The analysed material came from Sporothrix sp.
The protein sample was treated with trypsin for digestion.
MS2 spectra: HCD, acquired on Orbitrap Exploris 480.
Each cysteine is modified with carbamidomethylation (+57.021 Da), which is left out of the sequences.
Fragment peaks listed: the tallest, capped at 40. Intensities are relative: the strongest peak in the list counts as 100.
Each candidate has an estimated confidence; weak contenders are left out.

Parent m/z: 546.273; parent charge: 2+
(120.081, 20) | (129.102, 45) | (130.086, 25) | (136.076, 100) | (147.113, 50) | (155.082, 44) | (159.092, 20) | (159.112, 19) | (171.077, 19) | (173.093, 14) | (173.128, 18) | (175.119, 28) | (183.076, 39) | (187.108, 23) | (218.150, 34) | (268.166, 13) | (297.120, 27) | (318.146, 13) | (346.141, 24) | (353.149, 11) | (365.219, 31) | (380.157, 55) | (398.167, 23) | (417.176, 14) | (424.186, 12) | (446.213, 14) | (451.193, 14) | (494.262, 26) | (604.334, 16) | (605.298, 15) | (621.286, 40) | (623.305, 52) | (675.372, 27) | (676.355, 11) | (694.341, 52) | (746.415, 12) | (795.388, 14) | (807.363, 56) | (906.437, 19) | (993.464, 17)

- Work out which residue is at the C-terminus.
  Lysine, K.

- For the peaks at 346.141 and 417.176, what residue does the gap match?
  The step is 71.035; alanine (A) has residue mass 71.037 and matches it.

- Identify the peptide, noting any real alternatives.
  (-17.03)-QAYAATDLQK
Est. probability: 0.99

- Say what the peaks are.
  y1-H2O 129.102 | y1-NH3 130.086 | immonium Y 136.076 | y1 147.113 | a2 155.082 | b2 183.076 | a3 318.146 | b3 346.141 | b4 417.176 | y5 604.334 | y6 675.372 | y7 746.415

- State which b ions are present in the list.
  b2, b3 and b4.

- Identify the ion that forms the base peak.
  The peak at m/z 136.076 is immonium Y: the immonium ion of tyrosine.

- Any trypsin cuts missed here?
  Missed sites: 0.

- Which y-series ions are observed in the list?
  y1, y5, y6 and y7.